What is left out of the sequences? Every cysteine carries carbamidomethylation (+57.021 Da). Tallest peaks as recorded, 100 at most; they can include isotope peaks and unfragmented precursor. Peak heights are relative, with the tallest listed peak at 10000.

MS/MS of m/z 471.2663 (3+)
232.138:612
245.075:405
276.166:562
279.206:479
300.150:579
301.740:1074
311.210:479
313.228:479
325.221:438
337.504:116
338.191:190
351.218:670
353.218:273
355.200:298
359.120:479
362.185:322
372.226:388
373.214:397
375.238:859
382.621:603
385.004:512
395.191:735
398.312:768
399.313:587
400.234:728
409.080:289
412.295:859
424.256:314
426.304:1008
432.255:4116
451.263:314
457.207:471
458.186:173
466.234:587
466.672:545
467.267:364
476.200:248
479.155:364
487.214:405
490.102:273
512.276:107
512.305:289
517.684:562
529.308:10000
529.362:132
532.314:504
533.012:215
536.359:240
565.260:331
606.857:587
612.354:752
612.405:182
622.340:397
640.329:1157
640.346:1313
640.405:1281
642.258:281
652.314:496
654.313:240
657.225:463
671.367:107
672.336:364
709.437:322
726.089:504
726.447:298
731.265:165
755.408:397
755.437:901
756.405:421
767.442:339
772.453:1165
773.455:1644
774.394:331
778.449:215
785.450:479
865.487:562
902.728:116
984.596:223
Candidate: KLAIVDDQPGVTR 0.99
Calculated mass: 1410.7831 Da | Precursor mass error: -4.2 ppm | Matched intensity: 45% | Backbone bonds with an ion: 8 of 12 | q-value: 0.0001 | From protein: GTPase Der (der, A0A0H3CA55) | Position in protein: 26-38 | Organism: Caulobacter vibrioides
Fragment ions: 276.166 y2, 375.238 y3, 432.255 y4, 529.308 y5, 313.228 b3, 426.304 b4, 640.405 b6, 755.437 b7, 512.276 y5-NH3, 640.346 y6-NH3, 865.487 b8-H2O, 398.312 a4, 612.405 a6, 355.200 internal PGVT, 359.120 internal DDQ, 458.186 internal VDDQ

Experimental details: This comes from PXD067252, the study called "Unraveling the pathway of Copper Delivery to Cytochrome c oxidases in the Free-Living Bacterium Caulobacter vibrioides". The sample derives from Caulobacter vibrioides NA1000. Sample details: strain: NA1000; material: whole cells. Digested with trypsin. The instrument was timsTOF Pro.